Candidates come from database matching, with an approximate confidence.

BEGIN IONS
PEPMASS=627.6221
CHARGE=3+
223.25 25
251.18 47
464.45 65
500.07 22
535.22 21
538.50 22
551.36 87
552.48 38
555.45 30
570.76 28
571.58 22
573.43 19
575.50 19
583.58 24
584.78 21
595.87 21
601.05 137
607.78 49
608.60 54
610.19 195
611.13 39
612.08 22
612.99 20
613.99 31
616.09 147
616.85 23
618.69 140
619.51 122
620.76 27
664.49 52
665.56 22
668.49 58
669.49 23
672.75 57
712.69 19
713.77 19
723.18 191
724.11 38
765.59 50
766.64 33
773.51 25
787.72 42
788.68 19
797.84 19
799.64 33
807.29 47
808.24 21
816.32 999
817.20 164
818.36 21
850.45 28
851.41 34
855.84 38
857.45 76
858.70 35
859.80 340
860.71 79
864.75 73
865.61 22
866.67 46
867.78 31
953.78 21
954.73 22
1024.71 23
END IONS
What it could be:
1) YSGETESAEGASESLHVK [0.99]
Modifications: none; Elemental formula: C78H121N21O33; Calculated mass: 1879.8436 Da; Matched intensity: 39%; Bond coverage: 5 of 17; Precursor neutral mass: 1879.844 Da
Fragment assignments:
b(2) 251.18
y(9)++ 464.45
y(12)++ 607.78
y(14)++ 723.18
y(16)++ 816.32
y(17)++ 859.80

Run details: In terms of species, the sample is from Selaginella moellendorffii. Conditions of this sample: run type: fraction series; material: green tissue; extract: native protein extract, size exclusion chromatography; fraction: SEC fraction 06. Peptides were produced with trypsin as the protease. Instrument: Orbitrap Fusion Lumos. Fragment masses are of low resolution, good to about 0.5 m/z.